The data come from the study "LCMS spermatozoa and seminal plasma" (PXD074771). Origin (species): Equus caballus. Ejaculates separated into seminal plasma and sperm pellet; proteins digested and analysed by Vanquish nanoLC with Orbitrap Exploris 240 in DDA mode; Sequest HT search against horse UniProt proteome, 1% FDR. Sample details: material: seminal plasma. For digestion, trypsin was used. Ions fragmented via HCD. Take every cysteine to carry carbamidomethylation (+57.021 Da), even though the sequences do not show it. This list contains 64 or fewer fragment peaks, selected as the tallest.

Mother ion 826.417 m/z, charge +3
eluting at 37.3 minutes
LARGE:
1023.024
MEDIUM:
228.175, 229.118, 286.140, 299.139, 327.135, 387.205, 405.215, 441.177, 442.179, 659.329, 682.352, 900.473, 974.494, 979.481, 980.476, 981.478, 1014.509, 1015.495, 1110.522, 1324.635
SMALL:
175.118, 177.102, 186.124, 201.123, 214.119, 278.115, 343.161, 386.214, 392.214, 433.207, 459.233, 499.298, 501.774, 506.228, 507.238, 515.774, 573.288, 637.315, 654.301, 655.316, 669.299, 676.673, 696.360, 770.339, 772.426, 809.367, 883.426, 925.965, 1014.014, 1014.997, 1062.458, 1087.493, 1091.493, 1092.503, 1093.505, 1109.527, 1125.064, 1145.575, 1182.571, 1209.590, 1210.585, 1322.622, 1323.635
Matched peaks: 175.118 y1 +R, 386.214 y3 +PN, 499.298 y4 +L, 659.329 y5 +C, 900.473 y7 +QI, 1015.495 y8 +D, 925.965 y16²⁺, 974.494 y17²⁺ +P, 1023.024 y18²⁺ +P, 1125.064 y20²⁺ +GF, 1182.571 y21²⁺ +D, 229.118 b2 +LD, 286.140 b3 +G, 433.207 b4 +F, 1014.014 y18-H2O²⁺, 1014.509 y18-NH3²⁺, 201.123 a2, 405.215 a4, 343.161 int. NLD, 387.205 int. ICL
Suggested sequence: LDGFPPGRPSPNNLDQICLPNR
ID confidence: 99%
Runners-up: nothing close
Elemental formula: C107H169N33O33S; Theoretical neutral mass: 2476.2281 Da; Intensity explained: 40%; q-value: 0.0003; Protein match: Extracellular matrix protein 1 (ECM1, F6QYS3); Residues: 186-207; Protein's organism: Equus caballus; Precursor neutral mass: 2476.229 Da